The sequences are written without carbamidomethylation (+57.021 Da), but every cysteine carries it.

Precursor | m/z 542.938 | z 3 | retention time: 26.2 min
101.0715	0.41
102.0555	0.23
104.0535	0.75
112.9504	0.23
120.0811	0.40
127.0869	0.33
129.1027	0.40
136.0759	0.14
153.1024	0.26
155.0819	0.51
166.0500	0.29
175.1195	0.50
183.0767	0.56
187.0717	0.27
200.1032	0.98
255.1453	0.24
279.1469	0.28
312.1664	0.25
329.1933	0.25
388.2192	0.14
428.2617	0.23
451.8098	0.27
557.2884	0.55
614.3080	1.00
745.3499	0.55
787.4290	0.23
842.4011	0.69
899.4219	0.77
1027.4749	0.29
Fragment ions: 175.1195 y1; 329.1933 y3; 557.2884 y5; 279.1469 y5²⁺; 614.3080 y6; 745.3499 y7; 842.4011 y8; 899.4219 y9; 1027.4749 y10; 200.1032 b2; 255.1453 y2-NH3; 312.1664 y3-NH3; 183.0767 b2-NH3; 127.0869 int(GP-CO); 155.0819 int(GP); 101.0715 Imm-Q; 104.0535 Imm-M
Putative peptide: AQLGVMQGPMGPMGPR [99%]
Monoisotopic mass: 1625.7840 Da
Matched intensity: 74%
Organism: Homo sapiens
Neutral mass: 1625.792 Da

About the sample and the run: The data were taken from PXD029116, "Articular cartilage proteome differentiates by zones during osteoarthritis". This one is from Homo sapiens. Proteolytic enzyme: trypsin. Analysis was carried out on Q Exactive.